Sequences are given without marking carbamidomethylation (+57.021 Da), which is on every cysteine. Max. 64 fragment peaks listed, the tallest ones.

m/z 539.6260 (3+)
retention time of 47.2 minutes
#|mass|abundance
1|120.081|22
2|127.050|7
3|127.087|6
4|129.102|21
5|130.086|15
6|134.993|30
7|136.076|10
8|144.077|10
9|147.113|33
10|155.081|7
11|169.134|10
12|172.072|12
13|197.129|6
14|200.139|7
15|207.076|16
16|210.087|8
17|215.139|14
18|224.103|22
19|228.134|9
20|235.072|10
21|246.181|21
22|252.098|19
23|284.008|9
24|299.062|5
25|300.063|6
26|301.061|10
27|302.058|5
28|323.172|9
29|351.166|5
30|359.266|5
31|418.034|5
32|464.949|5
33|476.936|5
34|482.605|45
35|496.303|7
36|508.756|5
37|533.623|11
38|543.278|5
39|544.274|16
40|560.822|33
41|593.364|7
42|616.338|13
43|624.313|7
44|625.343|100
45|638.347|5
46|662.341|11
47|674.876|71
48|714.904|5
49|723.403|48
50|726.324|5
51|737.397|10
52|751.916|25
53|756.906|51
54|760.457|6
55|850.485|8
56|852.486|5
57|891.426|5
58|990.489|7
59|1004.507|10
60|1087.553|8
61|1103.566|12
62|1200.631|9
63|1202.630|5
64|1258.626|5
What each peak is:
* 127.087 = internal-GP-CO
* 129.102 = y1-H2O
* 130.086 = y1-NH3
* 136.076 = imm(Y)
* 144.077 = a2
* 147.113 = y1
* 155.081 = internal-GP
* 169.134 = internal-PV-CO
* 172.072 = b2
* 197.129 = internal-PV
* 246.181 = y2
* 252.098 = b3-NH3
* 351.166 = b4-NH3
* 359.266 = y3
* 482.605 = y12+++
* 496.303 = y8++
* 533.623 = precursor-H2O+++
* 560.822 = y9++
* 593.364 = y5
* 616.338 = y10-H2O++
* 625.343 = y10++
* 674.876 = y11++
* 723.403 = y12++
* 751.916 = y13++
Plausible peptides:
  NGPVEERLEYALVK, 99%
Modified residues: none
Calculated monoisotopic mass: 1615.8570 Da
Explained intensity: 57%
Backbone bonds with an ion: 10 of 13
Source protein: Methionine synthase (MTR, Q99707)
Organism: Homo sapiens

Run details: The sample comes from Homo sapiens. The peptides result from digestion with trypsin. Fragmentation technique: HCD.